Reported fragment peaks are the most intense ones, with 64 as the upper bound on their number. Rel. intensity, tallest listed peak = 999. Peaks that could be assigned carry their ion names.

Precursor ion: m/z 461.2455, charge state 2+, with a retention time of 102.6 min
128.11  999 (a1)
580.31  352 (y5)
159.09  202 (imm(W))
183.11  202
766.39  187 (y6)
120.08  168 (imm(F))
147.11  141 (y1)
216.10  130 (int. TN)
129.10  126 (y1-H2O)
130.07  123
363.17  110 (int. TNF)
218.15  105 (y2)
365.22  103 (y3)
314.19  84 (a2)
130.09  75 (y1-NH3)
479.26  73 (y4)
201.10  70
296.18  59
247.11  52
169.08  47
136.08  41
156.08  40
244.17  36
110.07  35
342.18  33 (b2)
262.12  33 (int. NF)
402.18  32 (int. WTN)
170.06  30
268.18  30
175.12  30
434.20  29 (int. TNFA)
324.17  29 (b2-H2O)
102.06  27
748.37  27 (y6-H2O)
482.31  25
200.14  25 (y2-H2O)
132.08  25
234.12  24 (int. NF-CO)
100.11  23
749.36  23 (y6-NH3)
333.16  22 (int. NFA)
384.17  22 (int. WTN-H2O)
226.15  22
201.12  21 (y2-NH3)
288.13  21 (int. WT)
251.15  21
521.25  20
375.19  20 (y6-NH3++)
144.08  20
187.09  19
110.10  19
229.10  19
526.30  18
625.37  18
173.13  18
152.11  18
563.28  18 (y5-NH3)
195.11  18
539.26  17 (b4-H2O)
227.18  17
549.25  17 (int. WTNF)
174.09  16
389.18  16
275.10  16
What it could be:
- [Acetyl]-LWTNFAK (confidence 85%)
Modified residues: acetylation on the N-terminus
Matched intensity: 73%
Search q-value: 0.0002
Residues whose order the peaks leave open: none

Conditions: The sample analysed here came from Bombyx mori. Digestion was done with trypsin. Fragment spectra were generated by HCD and measured on Orbitrap Exploris 480.